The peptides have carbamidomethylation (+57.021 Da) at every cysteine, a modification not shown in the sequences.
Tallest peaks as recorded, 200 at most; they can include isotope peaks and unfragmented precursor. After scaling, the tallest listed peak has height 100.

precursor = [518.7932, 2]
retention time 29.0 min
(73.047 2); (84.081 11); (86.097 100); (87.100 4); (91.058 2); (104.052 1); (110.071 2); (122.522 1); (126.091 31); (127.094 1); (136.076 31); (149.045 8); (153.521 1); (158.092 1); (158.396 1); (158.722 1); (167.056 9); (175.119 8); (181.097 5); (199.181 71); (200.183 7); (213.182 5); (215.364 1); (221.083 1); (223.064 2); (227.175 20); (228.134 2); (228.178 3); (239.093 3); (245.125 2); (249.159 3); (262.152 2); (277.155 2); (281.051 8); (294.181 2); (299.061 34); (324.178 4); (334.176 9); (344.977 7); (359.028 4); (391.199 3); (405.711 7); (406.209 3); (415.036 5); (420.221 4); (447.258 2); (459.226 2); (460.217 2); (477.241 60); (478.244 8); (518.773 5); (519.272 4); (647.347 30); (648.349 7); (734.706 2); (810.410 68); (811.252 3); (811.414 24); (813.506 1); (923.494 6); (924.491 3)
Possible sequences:
- IIYK(ac)GGTSR (99%)
Mods: acetylation on K4
Chemical formula: C46H77N13O14
Precursor error: +0.5 ppm
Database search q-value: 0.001
Measured neutral mass: 1035.572 Da
Peptide ends: one end was not made by the enzyme
Order not fixed by the main ion series: G6-T7
Marked peaks: 86.097 Imm-L/I; 87.100 Imm-L/I M+1; 126.091 Imm-K(ac)-NH3; 127.094 Imm-K(ac)-NH3 M+1; 136.076 Imm-Y; 158.092 y1-NH3; 175.119 y1; 199.181 a2; 200.183 a2 M+1; 227.175 b2; 228.134 int(K(ac)G); 228.178 b2 M+1; 245.125 y2-NH3; 249.159 int(IY-CO); 262.152 y2; 277.155 int(IY); 324.178 y6²⁺; 334.176 int(YK(ac)); 391.199 int(YK(ac)G); 405.711 y7²⁺; 406.209 y7²⁺ M+1; 420.221 y4; 447.258 int(IYK(ac)); 460.217 y5-NH3; 477.241 y5; 478.244 y5 M+1; 647.347 y6; 648.349 y6 M+1; 810.410 y7; 811.414 y7 M+1; 923.494 y8; 924.491 y8 M+1

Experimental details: The specimen is from Mus musculus. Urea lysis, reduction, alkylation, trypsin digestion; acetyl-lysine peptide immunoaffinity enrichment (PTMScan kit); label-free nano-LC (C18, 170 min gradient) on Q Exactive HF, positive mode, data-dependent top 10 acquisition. Conditions of this sample: strain: 3T3-L1; material: differentiating adipocyte cells; extract: acetyl-lysine peptide immunoaffinity enrichment. The digest was prepared with trypsin. The measurements were made on Q Exactive HF.